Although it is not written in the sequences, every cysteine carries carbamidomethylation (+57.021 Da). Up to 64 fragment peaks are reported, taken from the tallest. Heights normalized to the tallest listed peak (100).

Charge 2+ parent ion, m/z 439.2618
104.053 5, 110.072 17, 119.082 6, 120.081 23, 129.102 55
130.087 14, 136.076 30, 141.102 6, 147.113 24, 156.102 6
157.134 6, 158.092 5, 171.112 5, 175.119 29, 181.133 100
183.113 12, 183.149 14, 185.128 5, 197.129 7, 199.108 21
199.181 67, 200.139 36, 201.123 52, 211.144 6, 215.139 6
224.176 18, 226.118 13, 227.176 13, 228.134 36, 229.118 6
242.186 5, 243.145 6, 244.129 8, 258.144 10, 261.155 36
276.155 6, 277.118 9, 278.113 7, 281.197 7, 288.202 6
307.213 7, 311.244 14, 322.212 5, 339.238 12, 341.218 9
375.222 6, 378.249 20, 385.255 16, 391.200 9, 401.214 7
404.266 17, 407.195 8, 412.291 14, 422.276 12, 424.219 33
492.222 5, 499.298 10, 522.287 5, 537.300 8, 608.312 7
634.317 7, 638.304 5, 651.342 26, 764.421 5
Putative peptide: LLNIYNK
Est. probability: 0.99
PTMs: none | Theoretical neutral mass: 876.5069 Da | Intensity explained: 35% | Backbone bonds with an ion: 6 of 6 | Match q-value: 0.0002 | Source protein: Elongation of fatty acids protein (NCU08976, Q7S2Z3) | Position in protein: 67-73 | Observed mass: 876.509 Da | Stretches of unproven order: none
Fragment assignments:
199.181  a2
129.102  y1-H2O
261.155  y2
424.219  y3
136.076  Y immonium
651.342  y5
147.113  y1
130.087  y1-NH3
227.176  b2
341.218  b3
391.200  int. NIY
407.195  y3-NH3
244.129  y2-NH3
537.300  y4
634.317  y5-NH3
243.145  y2-H2O
764.421  y6

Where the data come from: Organism of origin: Neurospora crassa. Experimental condition: strain: FGSC 2489; genotype: wild type; medium: Vogel's salts, pre-grown on 2% sucrose; treatment: glucomannodextrins; dose: 2 mM; time: 2 minute. For digestion, trypsin was used. Instrument for these spectra: Q Exactive.